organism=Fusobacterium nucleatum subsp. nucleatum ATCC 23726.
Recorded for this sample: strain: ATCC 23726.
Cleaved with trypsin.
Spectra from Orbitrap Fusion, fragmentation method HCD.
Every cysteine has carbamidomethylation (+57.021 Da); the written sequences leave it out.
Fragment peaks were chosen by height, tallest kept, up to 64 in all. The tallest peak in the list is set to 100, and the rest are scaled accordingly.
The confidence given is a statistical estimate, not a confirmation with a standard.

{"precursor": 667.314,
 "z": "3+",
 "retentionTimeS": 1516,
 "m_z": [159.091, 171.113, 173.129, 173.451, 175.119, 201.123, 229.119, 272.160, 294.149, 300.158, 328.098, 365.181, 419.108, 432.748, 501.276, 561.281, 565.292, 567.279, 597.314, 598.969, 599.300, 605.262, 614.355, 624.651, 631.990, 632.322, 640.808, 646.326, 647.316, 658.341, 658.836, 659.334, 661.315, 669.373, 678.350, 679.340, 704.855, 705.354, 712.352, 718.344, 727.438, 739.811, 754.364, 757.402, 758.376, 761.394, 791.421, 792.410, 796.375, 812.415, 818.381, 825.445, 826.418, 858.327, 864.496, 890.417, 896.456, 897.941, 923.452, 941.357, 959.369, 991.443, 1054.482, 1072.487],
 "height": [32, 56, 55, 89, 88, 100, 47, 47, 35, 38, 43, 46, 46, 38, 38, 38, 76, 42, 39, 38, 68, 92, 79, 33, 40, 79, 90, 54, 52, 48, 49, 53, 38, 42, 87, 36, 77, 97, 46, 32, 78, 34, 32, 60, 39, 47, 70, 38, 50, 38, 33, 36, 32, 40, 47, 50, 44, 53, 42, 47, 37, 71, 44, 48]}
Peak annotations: y2 = 294.149, y3 = 365.181, b11²⁺ = 605.262, y6-CH4SO = 614.355, prec-H2O³⁺ = 661.315, y6 = 678.350, b13²⁺ = 718.344, y7-CH4SO = 727.438, y7 = 791.421, b15²⁺ = 818.381, y8-CH4SO = 864.496, b9-H2O = 941.357, b9 = 959.369
Putative IDs:
1. DM(ox)GHNSAETIHILAEAM(ox)K (0.90)
Modifications: oxidation on M2 and oxidation on M17
Theoretical neutral mass: 1998.9139 Da
Share of listed intensity explained: 22%
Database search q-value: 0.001
Species: Fusobacterium nucleatum
Observed mass: 1998.920 Da